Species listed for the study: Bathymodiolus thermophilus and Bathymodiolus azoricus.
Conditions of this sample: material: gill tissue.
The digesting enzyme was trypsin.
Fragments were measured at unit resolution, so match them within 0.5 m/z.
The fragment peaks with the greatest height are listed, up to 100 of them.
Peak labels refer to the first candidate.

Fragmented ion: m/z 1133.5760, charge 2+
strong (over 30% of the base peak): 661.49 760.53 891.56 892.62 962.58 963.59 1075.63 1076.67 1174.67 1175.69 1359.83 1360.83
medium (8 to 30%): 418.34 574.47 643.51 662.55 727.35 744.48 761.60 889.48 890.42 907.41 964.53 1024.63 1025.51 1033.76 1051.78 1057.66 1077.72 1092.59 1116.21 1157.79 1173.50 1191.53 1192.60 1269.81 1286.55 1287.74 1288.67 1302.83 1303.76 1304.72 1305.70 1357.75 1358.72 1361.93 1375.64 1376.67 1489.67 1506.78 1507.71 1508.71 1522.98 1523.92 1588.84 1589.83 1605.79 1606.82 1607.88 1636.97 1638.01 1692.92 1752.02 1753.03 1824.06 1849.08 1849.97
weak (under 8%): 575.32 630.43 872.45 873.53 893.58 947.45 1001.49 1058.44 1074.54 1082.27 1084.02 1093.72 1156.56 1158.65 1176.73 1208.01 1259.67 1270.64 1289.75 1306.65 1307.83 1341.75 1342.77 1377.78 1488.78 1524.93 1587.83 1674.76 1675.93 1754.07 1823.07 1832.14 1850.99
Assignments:
418.34 → y4
574.47 → y6
575.32 → y6+i
630.43 → b6
661.49 → y7
662.55 → y7+i
727.35 → b7-17
744.48 → b7
760.53 → y8
761.60 → y8+i
873.53 → y9-18
889.48 → b8-18
890.42 → b8-17
891.56 → y9
892.62 → y9+i
907.41 → b8
947.45 → b9-17
962.58 → y10
963.59 → y10+i
1033.76 → y20^2
1057.66 → y11-18
1074.54 → b10-18
1075.63 → y11
1076.67 → y11+i
1084.02 → y21^2
1092.59 → b10
1093.72 → b10+i
1173.50 → b11-18
1174.67 → y12
1175.69 → y12+i
1191.53 → b11
1192.60 → b11+i
1287.74 → b12-17
1302.83 → y13
1304.72 → b12
1305.70 → b12+i
1341.75 → y14-18
1342.77 → y14-17
1357.75 → b13-18
1358.72 → b13-17
1359.83 → y14
1360.83 → y14+i
1375.64 → b13
1488.78 → b14-18
1489.67 → b14-17
1506.78 → b14
1507.71 → b14+i
1522.98 → y15
1523.92 → y15+i
1587.83 → b15-18
1588.84 → b15-17
1589.83 → b15-17+i
1605.79 → b15
1606.82 → b15+i
1636.97 → y16
1638.01 → y16+i
1674.76 → b16-18
1692.92 → b16
1752.02 → y17
1823.07 → y18
1849.08 → b18
1849.97 → b18+i
Match: VTQDADNYGQVLAMVSGVGTIK
Assignment confidence: 99%
Modifications: none
Elemental formula: C97H160N26O34S
Mass error: +2.8 ppm
Bonds covered: 16 of 21
Stretches of unproven order: Q3-D4, G17-V18, G19-K22